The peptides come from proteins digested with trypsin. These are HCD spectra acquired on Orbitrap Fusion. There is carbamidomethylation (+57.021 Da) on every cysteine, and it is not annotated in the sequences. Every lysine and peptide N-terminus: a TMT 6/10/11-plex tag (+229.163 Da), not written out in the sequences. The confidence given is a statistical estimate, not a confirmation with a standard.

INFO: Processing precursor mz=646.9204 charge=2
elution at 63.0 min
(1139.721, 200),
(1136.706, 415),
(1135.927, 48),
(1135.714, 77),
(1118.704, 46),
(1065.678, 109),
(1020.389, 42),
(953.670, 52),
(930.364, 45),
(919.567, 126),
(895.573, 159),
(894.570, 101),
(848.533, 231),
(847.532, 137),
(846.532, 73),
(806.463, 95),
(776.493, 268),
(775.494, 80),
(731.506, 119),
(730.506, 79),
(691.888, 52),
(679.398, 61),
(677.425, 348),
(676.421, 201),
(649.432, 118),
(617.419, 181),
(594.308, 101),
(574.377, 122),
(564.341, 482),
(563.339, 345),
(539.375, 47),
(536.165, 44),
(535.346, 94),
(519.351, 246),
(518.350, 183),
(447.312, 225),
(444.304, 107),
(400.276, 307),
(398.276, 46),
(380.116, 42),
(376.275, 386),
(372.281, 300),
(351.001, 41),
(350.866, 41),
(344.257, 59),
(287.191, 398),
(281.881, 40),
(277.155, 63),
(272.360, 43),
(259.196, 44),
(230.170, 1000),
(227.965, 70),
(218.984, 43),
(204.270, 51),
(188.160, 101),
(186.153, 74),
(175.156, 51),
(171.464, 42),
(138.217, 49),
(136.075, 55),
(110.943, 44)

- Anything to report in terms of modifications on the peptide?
  The answer is no.

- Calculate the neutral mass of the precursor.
  Mass (neutral) 1291.826 Da, computed as (m/z − 1.00728) × 2.

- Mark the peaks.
    376.28 y1+
  447.31 y2+
  518.35 y3+
  617.42 y4+
  730.51 y5+
  287.19 b1+
  400.28 b2+
  563.34 b3+
  676.42 b4+
  775.49 b5+
  846.53 b6+
  259.20 a1+
  372.28 a2+
  535.35 a3+
  136.08 Y immonium
  230.17 whole tag

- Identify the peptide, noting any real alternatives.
  - GIYIVAAK: 0.99